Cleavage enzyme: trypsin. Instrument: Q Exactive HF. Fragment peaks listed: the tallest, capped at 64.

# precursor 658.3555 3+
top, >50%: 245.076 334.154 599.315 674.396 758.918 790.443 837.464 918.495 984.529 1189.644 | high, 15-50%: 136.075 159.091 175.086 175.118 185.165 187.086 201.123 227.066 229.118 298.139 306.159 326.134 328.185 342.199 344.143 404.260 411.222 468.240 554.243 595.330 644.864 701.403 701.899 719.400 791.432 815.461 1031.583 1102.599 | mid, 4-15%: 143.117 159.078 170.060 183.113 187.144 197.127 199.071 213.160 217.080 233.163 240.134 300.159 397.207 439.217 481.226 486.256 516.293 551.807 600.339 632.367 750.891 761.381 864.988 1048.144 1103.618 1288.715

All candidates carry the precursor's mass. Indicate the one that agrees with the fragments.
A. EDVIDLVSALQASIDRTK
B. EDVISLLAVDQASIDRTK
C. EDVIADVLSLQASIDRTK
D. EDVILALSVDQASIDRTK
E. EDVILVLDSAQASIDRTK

Option A.

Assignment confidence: 99%
Identified fragments:
| m/z | ion |
|---|---|
| 404.260 | y(3)+ |
| 632.367 | y(5)+ |
| 719.400 | y(6)+ |
| 790.443 | y(7)+ |
| 918.495 | y(8)+ |
| 1031.583 | y(9)+ |
| 516.293 | y(9)++ |
| 1102.599 | y(10)+ |
| 551.807 | y(10)++ |
| 1189.644 | y(11)+ |
| 595.330 | y(11)++ |
| 1288.715 | y(12)+ |
| 644.864 | y(12)++ |
| 701.403 | y(13)++ |
| 758.918 | y(14)++ |
| 815.461 | y(15)++ |
| 864.988 | y(16)++ |
| 245.076 | b(2)+ |
| 344.143 | b(3)+ |
| 227.066 | b(2)-H2O+ |
| 326.134 | b(3)-H2O+ |
| 439.217 | b(4)-H2O+ |
| 554.243 | b(5)-H2O+ |
| 217.080 | a(2)+ |
| 183.113 | internal-SI-H2O |
| 185.165 | internal-VI-CO |
| 201.123 | internal-SI |
| 213.160 | internal-VI |
| 229.118 | internal-ID |
| 328.185 | internal-DVI |
| 342.199 | internal-IDL |
| 701.899 | y(13)++ M+1 |